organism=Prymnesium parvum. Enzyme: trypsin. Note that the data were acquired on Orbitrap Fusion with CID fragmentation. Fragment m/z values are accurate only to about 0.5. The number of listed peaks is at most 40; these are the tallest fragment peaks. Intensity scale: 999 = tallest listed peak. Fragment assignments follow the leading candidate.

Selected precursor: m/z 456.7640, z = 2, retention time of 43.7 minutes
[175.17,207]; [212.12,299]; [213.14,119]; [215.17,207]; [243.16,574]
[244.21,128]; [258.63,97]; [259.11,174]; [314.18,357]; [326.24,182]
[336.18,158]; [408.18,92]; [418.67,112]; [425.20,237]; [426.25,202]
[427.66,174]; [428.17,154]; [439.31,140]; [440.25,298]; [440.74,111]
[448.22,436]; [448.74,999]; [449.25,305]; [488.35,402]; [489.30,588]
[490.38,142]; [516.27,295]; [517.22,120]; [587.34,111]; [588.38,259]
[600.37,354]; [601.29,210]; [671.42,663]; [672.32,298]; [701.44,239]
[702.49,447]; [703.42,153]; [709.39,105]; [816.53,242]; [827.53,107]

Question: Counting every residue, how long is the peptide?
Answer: It has 8 residues.

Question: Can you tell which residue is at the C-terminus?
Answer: Arginine, i.e. R.

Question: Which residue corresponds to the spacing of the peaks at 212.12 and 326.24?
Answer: Gap: 114.12 | Match: asparagine (N) | Residue mass: 114.04

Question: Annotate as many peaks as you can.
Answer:
mz,ion
175.17,y1
488.35,y4
587.34,y5
701.44,y6
212.12,b2
326.24,b3
425.20,b4
408.18,b4-NH3 or y7 2+
448.22,parent-H2O 2+
448.74,parent-NH3 2+

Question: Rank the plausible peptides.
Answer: PNNVSLLR (0.99)

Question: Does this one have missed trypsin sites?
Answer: Missed sites: 0.

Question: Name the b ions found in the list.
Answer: b2, b3 and b4.

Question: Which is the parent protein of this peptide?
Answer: phosphoenolpyruvate carboxylase (AB1Y20_013305, A0AB34IN59), residues 2 to 9.

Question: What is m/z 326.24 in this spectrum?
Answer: m/z 326.24: b3, the first 3 residues (PNN), charge 1+.